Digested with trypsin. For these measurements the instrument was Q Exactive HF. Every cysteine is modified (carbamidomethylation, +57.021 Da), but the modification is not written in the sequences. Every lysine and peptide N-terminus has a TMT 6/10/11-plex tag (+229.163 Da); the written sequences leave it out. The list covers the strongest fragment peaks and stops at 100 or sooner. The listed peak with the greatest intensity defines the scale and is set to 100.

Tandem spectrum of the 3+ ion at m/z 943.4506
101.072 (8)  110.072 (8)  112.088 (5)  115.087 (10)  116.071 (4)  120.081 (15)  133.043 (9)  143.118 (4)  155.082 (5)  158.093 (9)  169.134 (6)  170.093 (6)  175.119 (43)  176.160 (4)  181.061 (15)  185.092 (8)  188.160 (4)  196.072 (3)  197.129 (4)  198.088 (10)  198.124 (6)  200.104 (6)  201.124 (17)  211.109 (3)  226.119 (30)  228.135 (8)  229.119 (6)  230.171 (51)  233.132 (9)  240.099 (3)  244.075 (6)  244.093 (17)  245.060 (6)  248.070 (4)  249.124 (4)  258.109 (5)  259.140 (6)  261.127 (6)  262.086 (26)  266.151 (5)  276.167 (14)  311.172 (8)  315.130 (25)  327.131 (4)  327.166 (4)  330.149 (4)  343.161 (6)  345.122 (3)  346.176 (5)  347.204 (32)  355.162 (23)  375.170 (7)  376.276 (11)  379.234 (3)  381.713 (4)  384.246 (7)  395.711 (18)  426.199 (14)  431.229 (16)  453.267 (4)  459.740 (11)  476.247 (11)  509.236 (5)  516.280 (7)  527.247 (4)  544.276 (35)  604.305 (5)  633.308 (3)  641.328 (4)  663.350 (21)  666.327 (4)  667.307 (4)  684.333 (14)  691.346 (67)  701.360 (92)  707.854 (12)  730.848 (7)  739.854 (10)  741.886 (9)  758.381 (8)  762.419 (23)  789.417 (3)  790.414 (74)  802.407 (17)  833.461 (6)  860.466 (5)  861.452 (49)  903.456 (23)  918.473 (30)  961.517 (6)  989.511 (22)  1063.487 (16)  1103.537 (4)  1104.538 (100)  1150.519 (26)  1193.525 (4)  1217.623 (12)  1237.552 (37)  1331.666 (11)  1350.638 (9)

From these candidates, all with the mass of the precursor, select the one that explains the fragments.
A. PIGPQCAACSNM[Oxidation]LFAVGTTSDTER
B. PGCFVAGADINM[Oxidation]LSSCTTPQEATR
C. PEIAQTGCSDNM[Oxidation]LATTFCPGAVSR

B; PGCFVAGADINM[Oxidation]LSSCTTPQEATR. Counting the matched b and y ions gives 1 for A, 22 for B and 1 for C.

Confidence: very high
Peak labels: y1+ +R 175.12; y2+ +T 276.17; y3+ +A 347.20; y4+ +E 476.25; y5+ +Q 604.31; y6+ +P 701.36; y7+ +T 802.41; y8+ +T 903.46; y9+ +C 1063.49; y10+ +S 1150.52; y11+ +S 1237.55; y12+ +L 1350.64; b2+ +PG 384.25; b3+ +C 544.28; b4+ +F 691.35; b5+ +V 790.41; b6+ +A 861.45; b7+ +G 918.47; b8+ +A 989.51; b9+ +D 1104.54; b10+ +I 1217.62; b11+ +N 1331.67; y1-NH3+ 158.09; y2-NH3+ 259.14; y6-NH3+ 684.33; y12-NH3++ 667.31; a3+ 516.28; a4+ 663.35; a5+ 762.42; a6+ 833.46; a8+ 961.52; internal-PQ-CO 198.12; internal-AGA 200.10; internal-LS 201.12; internal-PQ 226.12; internal-IN 228.14; internal-DI 229.12; internal-M[Oxidation]L-CO 233.13; internal-QE-H2O 240.10; internal-GAD 244.09; internal-SC 248.07; internal-QE 258.11; internal-M[Oxidation]L 261.13; internal-NM[Oxidation] 262.09; internal-AGAD 315.13; internal-TPQ 327.17; internal-DIN 343.16; internal-PQE 355.16; internal-INM[Oxidation] 375.17; internal-PQEA 426.20; internal-PQEAT 527.25; imm(Q) 101.07; imm(R-NH3) 112.09; imm(F) 120.08; imm(C(cam)) 133.04; intact tag 230.17